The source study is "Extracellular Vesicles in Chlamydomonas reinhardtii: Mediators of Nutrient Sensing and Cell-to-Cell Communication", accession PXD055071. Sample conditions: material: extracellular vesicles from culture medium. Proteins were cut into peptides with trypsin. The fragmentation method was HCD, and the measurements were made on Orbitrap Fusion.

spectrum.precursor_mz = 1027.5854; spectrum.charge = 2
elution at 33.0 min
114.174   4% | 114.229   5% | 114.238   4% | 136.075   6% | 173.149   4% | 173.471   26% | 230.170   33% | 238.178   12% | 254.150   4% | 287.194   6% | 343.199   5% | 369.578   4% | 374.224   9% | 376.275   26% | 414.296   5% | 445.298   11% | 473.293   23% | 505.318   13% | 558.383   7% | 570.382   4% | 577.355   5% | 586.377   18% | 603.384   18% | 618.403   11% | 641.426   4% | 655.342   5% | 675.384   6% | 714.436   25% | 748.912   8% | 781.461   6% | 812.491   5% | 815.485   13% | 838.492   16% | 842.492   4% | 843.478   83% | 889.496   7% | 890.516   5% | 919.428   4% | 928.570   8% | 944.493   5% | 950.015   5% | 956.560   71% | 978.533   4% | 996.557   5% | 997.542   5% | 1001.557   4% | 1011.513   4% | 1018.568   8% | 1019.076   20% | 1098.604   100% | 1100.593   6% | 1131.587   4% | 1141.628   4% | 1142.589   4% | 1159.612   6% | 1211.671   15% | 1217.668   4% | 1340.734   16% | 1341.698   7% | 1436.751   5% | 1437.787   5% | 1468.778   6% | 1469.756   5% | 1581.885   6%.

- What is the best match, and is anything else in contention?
  1) (tmt)-GSVLQEIPYGYLEK(tmt) | near certain

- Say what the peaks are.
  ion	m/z
Imm-Y	136.075
cleaved tag	230.170
b1	287.194
b2	374.224
y1	376.275
a3	445.298
b3	473.293
y2	505.318
a4	558.383
b4	586.377
y3	618.403
b5	714.436
y4	781.461
a6	815.485
y5	838.492
b6	843.478
a7	928.570
b7	956.560
y6	1001.557
parent-H2O++	1018.568
parent-NH3++	1019.076
y7	1098.604
y8	1211.671
y9	1340.734
b11	1436.751
y10	1468.778
y11	1581.885

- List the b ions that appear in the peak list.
  b1, b2, b3, b4, b5, b6, b7 and b11.

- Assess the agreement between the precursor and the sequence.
  Error +3.0 ppm vs. calculated m/z 1027.5823.